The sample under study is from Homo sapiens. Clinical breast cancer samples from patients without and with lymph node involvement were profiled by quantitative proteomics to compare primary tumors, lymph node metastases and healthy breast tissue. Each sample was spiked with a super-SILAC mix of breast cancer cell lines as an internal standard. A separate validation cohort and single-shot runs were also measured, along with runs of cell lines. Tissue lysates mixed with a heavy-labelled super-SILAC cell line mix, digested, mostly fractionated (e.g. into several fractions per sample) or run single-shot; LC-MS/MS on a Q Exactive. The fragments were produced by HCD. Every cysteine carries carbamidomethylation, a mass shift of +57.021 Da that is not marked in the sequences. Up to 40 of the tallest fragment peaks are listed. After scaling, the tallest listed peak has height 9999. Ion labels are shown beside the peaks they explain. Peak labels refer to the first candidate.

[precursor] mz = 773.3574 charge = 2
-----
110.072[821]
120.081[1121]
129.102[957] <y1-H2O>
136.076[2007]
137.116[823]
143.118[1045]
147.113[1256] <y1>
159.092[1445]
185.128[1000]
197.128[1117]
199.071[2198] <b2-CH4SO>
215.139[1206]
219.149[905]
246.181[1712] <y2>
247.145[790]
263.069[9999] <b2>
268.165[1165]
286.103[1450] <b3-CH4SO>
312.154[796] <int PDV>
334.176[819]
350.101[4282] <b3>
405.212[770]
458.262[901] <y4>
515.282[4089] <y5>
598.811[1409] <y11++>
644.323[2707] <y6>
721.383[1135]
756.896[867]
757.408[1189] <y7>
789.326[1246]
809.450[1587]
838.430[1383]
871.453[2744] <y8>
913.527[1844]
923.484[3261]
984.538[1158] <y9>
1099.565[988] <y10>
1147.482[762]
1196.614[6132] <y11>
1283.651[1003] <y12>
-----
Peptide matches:
  M[+15.9949]DSPDINIEGPDVK (confidence 0.99)
Modified residues: oxidation on M1 | Molecular formula: C64H104N16O26S | Precursor mass error: -1.7 ppm | Protein match: Neuroblast differentiation-associated protein AHNAK (AHNAK, Q09666) | Organism: Homo sapiens | Residues whose order the peaks leave open: M1-D2, P11-D12